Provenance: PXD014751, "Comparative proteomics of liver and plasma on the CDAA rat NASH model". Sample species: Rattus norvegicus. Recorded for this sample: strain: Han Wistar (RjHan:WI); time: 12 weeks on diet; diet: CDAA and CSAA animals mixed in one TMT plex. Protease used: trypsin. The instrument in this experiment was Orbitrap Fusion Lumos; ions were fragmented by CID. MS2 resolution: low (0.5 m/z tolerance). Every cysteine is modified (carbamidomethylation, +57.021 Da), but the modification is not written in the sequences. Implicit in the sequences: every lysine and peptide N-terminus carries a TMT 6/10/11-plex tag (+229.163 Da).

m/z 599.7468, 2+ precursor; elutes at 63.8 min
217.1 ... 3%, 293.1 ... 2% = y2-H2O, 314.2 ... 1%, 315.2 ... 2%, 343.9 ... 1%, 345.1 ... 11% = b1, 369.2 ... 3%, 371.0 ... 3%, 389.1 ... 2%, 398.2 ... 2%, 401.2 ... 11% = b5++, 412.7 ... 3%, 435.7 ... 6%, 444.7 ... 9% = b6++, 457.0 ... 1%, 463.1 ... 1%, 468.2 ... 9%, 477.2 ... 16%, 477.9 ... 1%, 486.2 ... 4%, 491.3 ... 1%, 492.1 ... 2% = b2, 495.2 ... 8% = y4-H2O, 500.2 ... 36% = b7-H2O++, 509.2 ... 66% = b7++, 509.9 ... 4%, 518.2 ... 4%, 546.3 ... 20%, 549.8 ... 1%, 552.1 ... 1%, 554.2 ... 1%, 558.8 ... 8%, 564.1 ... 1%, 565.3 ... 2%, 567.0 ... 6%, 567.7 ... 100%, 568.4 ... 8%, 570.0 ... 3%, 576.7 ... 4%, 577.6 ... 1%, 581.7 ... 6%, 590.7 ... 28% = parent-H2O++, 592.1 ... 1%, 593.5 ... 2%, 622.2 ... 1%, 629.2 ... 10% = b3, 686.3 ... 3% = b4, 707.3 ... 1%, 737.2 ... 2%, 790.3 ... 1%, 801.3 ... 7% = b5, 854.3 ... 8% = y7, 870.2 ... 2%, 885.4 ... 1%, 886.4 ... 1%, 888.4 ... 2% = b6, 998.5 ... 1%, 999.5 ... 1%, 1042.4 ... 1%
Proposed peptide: DM[+15.9949]HGDSEY - near certain
Chemical formula: C46[13C]4H72N11[15N]O20S
Monoisotopic mass: 1197.4811 Da
Precursor error: -1.7 ppm
Intensity explained: 45%
Bond coverage: 7 of 7
Protein match: Calreticulin (Calr, P18418)
Taxon: Rattus norvegicus
Measured neutral mass: 1197.479 Da
Residues the ladder does not order: none